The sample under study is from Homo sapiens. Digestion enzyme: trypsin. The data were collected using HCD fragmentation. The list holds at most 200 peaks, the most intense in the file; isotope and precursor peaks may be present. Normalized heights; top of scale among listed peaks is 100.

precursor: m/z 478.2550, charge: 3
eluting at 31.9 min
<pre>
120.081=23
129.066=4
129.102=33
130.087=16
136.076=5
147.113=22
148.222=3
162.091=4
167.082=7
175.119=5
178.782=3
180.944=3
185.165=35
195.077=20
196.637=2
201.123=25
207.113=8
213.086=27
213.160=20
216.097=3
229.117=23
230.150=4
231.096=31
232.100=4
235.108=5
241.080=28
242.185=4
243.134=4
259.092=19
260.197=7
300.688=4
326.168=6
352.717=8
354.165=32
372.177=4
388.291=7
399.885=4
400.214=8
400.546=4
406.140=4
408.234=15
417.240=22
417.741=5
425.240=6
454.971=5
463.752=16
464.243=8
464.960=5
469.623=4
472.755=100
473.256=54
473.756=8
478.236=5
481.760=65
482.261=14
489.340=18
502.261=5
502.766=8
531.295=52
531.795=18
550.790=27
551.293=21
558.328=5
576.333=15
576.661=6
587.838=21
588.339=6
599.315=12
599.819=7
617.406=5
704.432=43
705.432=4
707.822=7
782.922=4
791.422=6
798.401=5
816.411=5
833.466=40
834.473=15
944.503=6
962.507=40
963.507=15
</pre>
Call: EELVEESQTKLK
Probability correct: 0.99
Molecular formula: C61H105N15O24 | Matched intensity: 73% | Backbone bonds with an ion: 10 of 11 | From protein: Pseudouridine-5'-phosphatase (PUDP, Q08623) | Species: Homo sapiens | Precursor neutral mass: 1431.743 Da | Order taken from the database: none
Peak labels: 129.102 y1-H2O, 130.087 y1-NH3, 147.113 y1, 185.165 int(LV-CO), 201.123 int(VE-CO), 213.160 int(LV), 216.097 int(SQ), 229.117 int(VE), 230.150 int(TK), 231.096 a2, 232.100 a2 iso1, 241.080 b2-H2O, 242.185 y2-H2O, 243.134 int(EL), 259.092 b2, 260.197 y2, 300.688 y5-NH3(2+), 352.717 y6(2+), 354.165 b3-H2O, 372.177 b3, 388.291 y3, 408.234 y7-H2O(2+), 417.240 y7(2+), 417.741 y7(2+) iso1, 472.755 y8-H2O(2+), 473.256 y8-H2O(2+) iso1, 473.756 y8-H2O(2+) iso2, 481.760 y8(2+), 482.261 y8(2+) iso1, 489.340 y4, 531.295 y9(2+), 531.795 y9(2+) iso1, 587.838 y10(2+), 588.339 y10(2+) iso1, 617.406 y5, 704.432 y6, 705.432 y6 iso1, 833.466 y7, 834.473 y7 iso1, 944.503 y8-H2O, 962.507 y8, 963.507 y8 iso1